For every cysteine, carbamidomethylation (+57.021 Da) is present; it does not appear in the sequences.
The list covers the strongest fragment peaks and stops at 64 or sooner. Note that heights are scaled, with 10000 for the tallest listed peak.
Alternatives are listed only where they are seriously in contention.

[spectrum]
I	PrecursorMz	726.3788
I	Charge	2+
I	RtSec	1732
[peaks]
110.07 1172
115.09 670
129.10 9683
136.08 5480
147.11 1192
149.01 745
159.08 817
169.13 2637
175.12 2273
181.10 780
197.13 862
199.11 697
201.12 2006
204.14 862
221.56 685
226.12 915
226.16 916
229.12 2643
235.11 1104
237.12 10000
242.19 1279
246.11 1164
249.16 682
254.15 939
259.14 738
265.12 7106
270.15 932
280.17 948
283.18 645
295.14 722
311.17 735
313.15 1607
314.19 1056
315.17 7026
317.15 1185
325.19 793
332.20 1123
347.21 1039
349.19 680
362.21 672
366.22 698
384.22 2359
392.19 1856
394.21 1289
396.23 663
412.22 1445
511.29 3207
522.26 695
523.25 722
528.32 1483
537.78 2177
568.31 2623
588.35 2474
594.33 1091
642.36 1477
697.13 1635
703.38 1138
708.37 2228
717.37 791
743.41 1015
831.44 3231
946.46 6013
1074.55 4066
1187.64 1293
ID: TYIKDQDQIATR
How sure: 99%
Chemical formula: C62H102N18O22; Source protein: Nitrogen regulatory protein P-II-like protein (nrp_4, A0A2C9CKK6); Position in protein: 30-41; Observed mass: 1450.743 Da; Order not fixed by the main ion series: T1-Y2, Q8-I9, A10-T11
Fragment matches:
imm Y: 136.08
y1: 175.12
a2: 237.12
y2-NH3: 259.14
b2: 265.12
y3: 347.21
y9(2+): 537.78
y5: 588.35
y10(2+): 594.33
y6: 703.38
parent-H2O(2+): 717.37
y7: 831.44
y8: 946.46
y9: 1074.55
y10: 1187.64

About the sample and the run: Species listed for the study: Candidatus Kuenenia stuttgartensis and Candidatus Brocadia sapporoensis. Conditions of this sample: material: enrichment culture biomass. The proteins had been digested by trypsin. Which instrument and fragmentation? Q Exactive and HCD.